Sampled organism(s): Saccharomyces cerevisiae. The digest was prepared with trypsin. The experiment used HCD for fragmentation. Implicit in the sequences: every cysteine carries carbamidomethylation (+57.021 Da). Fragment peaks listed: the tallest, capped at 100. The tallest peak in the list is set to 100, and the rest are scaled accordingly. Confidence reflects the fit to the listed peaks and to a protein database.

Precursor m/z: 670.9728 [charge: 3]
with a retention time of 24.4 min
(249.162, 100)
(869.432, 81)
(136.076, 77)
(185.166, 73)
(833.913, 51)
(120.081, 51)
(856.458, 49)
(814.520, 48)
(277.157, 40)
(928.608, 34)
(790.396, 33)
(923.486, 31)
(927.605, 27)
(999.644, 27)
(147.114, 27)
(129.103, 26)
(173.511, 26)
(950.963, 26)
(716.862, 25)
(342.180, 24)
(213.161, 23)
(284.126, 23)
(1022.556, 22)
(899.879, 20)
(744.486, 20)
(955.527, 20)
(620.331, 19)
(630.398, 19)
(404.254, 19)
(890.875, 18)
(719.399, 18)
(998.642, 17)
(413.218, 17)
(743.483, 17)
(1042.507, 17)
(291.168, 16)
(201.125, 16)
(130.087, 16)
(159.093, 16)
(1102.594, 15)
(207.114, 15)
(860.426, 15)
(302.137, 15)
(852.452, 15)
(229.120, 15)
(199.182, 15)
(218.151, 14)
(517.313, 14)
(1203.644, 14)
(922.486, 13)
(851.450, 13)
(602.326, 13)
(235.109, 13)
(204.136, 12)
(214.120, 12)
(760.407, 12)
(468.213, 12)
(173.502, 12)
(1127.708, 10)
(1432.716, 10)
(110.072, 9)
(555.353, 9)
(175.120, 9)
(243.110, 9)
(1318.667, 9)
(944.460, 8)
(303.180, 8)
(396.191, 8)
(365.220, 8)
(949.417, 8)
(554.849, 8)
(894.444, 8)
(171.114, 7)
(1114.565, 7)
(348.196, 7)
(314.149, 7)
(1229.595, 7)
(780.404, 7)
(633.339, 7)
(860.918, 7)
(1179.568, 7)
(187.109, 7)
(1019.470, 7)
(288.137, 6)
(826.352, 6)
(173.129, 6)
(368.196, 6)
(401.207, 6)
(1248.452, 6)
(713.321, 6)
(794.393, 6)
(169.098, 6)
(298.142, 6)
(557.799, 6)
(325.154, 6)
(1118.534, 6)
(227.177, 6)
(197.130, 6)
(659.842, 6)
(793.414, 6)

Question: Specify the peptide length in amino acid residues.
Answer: 16 amino acid residues.

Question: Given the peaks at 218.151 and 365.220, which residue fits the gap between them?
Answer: The gap amounts to 147.069; the matching residue is phenylalanine (F) at residue mass 147.068.

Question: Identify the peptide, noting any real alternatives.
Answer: LVEEDDMHTFNEWFAK
Estimated probability: 0.99

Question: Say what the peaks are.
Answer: Imm-H = 110.072 | Imm-F = 120.081 | y1-H2O = 129.103 | y1-NH3 = 130.087 | y1 = 147.114 | Imm-W = 159.093 | a2 = 185.166 | y2-NH3 = 201.125 | b2 = 213.161 | y2 = 218.151 | y3-NH3 = 348.196 | y3 = 365.220 | y11^2 = 713.321 | y6 = 794.393 | y13-H2O^2 = 826.352 | y14-H2O^2 = 890.875 | y14^2 = 899.879 | y15^2 = 949.417 | y8 = 1042.507 | y9 = 1179.568

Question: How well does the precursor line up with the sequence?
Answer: The calculated value is m/z 670.9683, and the resulting error is +6.8 ppm.

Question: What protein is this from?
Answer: eIF-2-alpha kinase activator GCN1 (GCN1, P33892), residues 2585 to 2600.